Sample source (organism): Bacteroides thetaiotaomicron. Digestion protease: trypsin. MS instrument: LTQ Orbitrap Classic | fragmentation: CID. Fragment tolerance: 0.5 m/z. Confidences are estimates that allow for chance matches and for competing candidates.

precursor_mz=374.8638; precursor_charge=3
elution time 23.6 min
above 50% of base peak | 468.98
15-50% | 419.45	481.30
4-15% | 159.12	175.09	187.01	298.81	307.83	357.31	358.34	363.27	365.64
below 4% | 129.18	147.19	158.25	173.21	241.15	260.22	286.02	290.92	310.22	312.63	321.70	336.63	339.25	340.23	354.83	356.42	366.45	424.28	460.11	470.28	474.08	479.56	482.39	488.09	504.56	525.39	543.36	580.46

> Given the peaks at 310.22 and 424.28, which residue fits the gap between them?
The observed gap, 114.06, agrees with the residue mass of asparagine (N), 114.04.

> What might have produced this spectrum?
1) DAVKEVGNYK, probability 99%

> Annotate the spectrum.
{"129.18": "y1-H2O", "147.19": "y1", "159.12": "a2", "187.01": "b2", "241.15": "y4²⁺", "310.22": "y2", "419.45": "y7²⁺", "424.28": "y3", "468.98": "y8²⁺", "481.30": "y4", "482.39": "y4+i", "543.36": "b5"}